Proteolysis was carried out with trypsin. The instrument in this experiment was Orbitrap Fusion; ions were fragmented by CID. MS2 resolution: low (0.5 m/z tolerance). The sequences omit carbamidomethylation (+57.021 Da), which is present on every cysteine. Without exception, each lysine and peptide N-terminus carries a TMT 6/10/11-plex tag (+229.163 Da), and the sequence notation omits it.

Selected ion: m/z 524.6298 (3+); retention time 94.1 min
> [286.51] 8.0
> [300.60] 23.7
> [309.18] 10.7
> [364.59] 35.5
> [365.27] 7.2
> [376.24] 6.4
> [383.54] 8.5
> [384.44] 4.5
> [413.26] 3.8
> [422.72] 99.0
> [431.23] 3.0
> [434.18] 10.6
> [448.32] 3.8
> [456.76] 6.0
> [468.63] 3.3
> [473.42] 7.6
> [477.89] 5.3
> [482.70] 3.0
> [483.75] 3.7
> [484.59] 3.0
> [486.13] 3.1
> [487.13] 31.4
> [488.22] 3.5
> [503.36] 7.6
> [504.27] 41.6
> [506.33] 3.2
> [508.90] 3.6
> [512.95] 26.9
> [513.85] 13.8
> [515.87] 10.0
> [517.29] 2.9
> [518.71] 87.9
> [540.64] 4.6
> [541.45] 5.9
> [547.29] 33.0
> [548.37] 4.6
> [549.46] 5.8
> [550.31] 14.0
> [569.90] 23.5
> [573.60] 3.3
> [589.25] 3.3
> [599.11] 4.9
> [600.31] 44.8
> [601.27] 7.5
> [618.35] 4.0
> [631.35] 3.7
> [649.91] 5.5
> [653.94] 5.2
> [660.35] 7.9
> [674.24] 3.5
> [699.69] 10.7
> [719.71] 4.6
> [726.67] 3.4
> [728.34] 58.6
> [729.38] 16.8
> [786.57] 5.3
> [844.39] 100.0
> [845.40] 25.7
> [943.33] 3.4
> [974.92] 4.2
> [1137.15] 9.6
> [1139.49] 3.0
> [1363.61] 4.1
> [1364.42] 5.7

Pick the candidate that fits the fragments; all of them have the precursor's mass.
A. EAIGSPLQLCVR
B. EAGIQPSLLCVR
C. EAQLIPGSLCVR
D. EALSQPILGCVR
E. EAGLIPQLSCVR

Candidate B. Totals of matched b and y ions: 4 for A, 8 for B, 2 for C, 1 for D and 3 for E.

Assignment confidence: very high, 99%
Peak annotations:
b4++ 300.60
y7++ 422.72
y3 434.18
b7++ 456.76
b3 or y8++ 487.13
b8-H2O++ 504.27
parent-H2O+++ 518.71
y4 547.29
y4 M+1 548.37
b9++ 569.90
b4 600.31
b4 M+1 601.27
b10++ 649.91
y5 660.35
b11++ 699.69
b5 728.34
b5 M+1 729.38
y7 844.39
y7 M+1 845.40